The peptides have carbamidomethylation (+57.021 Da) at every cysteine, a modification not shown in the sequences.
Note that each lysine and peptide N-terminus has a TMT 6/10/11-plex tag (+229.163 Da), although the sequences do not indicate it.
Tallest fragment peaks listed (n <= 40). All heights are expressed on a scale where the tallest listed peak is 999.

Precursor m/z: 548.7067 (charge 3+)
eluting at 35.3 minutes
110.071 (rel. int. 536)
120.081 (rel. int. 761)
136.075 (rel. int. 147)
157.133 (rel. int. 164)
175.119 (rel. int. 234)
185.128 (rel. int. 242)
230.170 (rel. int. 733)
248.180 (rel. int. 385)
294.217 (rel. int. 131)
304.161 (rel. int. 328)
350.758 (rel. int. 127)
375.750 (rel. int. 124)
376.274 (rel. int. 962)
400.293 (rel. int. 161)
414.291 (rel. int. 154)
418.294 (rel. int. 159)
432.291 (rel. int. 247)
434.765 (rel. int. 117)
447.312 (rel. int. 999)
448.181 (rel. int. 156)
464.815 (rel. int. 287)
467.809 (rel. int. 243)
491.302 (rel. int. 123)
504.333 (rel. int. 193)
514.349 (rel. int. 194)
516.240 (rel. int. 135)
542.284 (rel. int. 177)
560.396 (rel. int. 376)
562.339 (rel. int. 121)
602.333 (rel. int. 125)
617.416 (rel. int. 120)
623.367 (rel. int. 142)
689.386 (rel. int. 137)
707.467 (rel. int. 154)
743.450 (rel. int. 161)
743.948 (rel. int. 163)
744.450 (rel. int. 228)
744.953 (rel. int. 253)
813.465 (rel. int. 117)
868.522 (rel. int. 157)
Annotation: 230.170 = intact tag, 294.217 = b1++, 350.758 = b2++, 376.274 = y1, 400.293 = b3++, 464.815 = b4++, 504.333 = y2, 514.349 = b5++, 617.416 = y3
Potential peptides:
1) KLVEVIQK, confident, 99%
Modified residues: only the fixed ones; Precursor error: +1.7 ppm; Intensity explained: 28%; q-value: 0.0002; Taxon: Oceanidesulfovibrio marinus; Order not fixed by the main ion series: none

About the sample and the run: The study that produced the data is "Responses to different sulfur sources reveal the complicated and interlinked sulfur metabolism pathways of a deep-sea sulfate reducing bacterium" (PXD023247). Organism of origin: Oceanidesulfovibrio marinus. Sample conditions: run type: fraction series; strain: CS1; material: cells. Digestion: trypsin. The mass spectrometer used was Q Exactive Plus, with HCD as the fragmentation method.